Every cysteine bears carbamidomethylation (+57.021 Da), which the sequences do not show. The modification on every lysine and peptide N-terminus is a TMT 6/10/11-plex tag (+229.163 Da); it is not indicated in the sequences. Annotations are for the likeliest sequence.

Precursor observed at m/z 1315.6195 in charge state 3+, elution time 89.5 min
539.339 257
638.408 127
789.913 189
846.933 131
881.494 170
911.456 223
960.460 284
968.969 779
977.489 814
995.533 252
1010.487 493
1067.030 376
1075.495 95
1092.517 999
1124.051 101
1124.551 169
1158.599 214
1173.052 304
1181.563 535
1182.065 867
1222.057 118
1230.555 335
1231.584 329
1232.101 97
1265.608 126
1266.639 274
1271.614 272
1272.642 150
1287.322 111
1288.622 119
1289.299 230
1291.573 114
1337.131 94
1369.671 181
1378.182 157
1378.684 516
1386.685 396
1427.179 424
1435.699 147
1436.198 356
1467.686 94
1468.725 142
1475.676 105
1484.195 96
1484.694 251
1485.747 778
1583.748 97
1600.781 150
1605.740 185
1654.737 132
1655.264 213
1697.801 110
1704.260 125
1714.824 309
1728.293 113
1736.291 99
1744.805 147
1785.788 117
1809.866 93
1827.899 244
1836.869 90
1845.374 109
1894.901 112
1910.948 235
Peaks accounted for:
539.339 → y2
638.408 → y3
789.913 → b9++
846.933 → b10++
881.494 → y5
911.456 → b11++
960.460 → b6-NH3
968.969 → b12++
977.489 → b6
995.533 → y6
1010.487 → b13-H3PO4++
1067.030 → b14-H3PO4++
1075.495 → b7-NH3
1092.517 → b7
1124.051 → b15-H3PO4++
1124.551 → b15-H3PO4++ 13C
1158.599 → y7
1181.563 → b16-H3PO4++
1182.065 → b16-H3PO4++ 13C
1230.555 → b16++
1272.642 → y8
1369.671 → y9-NH3
1378.182 → y19-H3PO4++
1386.685 → y9
1427.179 → y19++
1435.699 → y20-H3PO4++
1436.198 → y20-H3PO4++ 13C
1468.725 → y10-NH3
1484.694 → y20++
1485.747 → y10
1583.748 → y11-NH3
1600.781 → y11
1697.801 → y12-NH3
1714.824 → y12
1736.291 → b25-H3PO4++
1827.899 → y13
1910.948 → y14-H3PO4
Leading candidate: IQNYNDDKENEDT[+79.9663]INDVNNYNNEVYK
How sure: very high
Theoretical neutral mass: 3943.8358 Da; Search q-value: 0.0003; Taxon: Plasmodium falciparum; Neutral mass: 3943.837 Da; Order not shown by the fragments: I1-D6, K8-E9, N22-E23, Y25-K26

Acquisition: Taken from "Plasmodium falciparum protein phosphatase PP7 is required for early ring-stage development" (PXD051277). Taxon: Plasmodium falciparum 3D7. The peptides come from proteins digested with trypsin. Instrument: Orbitrap Eclipse (fragmentation by CID).